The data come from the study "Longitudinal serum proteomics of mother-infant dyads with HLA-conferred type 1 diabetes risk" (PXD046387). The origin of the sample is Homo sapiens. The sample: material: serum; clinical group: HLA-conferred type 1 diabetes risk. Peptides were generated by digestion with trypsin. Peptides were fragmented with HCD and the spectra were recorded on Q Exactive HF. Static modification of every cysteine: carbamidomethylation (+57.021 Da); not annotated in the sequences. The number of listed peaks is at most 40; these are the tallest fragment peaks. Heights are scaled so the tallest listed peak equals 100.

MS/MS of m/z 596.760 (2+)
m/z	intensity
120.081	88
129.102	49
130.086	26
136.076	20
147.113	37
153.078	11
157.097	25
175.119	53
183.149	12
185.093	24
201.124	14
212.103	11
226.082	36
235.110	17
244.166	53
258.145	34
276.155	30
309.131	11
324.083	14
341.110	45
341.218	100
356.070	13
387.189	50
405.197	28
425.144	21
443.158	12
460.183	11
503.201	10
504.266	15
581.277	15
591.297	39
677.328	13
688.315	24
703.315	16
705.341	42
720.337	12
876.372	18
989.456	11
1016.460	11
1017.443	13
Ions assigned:
- 120.081: immonium F
- 387.189: y3-H2O
- 129.102: y1-H2O
- 341.110: b3
- 705.341: y6
- 591.297: y5
- 147.113: y1
- 226.082: b2
- 258.145: y2-H2O
- 276.155: y2
- 405.197: y3
- 130.086: y1-NH3
- 688.315: y6-NH3
- 504.266: y4
- 324.083: b3-NH3
Best candidate: [Gln->pyro-Glu]-QNDFNSVEEK
Estimated probability: 99%
PTMs: cyclisation to pyroglutamate on the N-terminus
Monoisotopic mass: 1191.5044 Da
Share of listed intensity explained: 51%
Bonds covered: 8 of 9
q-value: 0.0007
Protein's organism: Homo sapiens
Neutral mass: 1191.505 Da
Residues the ladder does not order: Q1-N2